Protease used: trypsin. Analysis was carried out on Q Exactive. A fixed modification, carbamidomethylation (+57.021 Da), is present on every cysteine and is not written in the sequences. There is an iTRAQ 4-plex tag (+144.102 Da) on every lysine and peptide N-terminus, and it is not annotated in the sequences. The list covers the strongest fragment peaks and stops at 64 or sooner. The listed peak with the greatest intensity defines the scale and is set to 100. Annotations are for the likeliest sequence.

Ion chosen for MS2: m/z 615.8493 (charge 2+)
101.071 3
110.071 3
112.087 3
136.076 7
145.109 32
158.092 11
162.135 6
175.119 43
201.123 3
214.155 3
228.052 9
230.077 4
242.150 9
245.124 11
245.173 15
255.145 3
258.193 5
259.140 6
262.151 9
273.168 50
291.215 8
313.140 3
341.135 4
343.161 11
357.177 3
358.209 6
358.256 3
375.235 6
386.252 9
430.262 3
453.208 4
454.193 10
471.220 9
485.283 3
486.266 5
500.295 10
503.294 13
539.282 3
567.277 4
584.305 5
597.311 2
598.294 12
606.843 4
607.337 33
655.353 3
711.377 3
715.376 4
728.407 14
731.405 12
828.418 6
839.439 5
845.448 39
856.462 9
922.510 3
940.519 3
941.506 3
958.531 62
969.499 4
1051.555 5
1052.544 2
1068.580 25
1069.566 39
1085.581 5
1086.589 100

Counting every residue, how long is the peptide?
Its length is 9 residues.

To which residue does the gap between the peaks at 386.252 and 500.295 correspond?
The separation is 114.043, consistent with asparagine (N) at residue mass 114.043.

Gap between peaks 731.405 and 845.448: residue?
The distance between the peaks is 114.043, which fits the residue mass of asparagine (N), 114.043.

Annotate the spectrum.
immonium Q	101.071
immonium R-NH3	112.087
intact tag	145.109
y1-NH3+	158.092
y1+	175.119
internal LS	201.123
internal IQ-CO	214.155
internal ND	230.077
internal IQ	242.150
y2-NH3+	245.124
a1+	245.173
y2+	262.151
b1+	273.168
internal IND	343.161
internal DIQ	357.177
y3-NH3+	358.209
a2+	358.256
y3+	375.235
b2+	386.252
internal NDIQ	471.220
y4-H2O+	485.283
y4-NH3+	486.266
b3+	500.295
y4+	503.294
b4-H2O+	597.311
b4-NH3+	598.294
precursor-H2O++	606.843
precursor-NH3++	607.337
b5-NH3+	711.377
b5+	728.407
y6+	731.405
y7-NH3+	828.418
b6-NH3+	839.439
y7+	845.448
b6+	856.462
y8-H2O+	940.519
y8-NH3+	941.506
y8+	958.531

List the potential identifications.
QINDIQLSR
Est. probability: 99%

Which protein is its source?
Eukaryotic translation initiation factor 3 subunit I (Eif3i, Q9QZD9), residues 190 to 198.

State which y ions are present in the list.
y1, y2, y3, y4, y6, y7 and y8.

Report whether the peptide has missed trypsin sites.
Count: 0.

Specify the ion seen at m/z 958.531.
Peak m/z 958.531 -> y8+: the last 8 residues (INDIQLSR), charge 1+.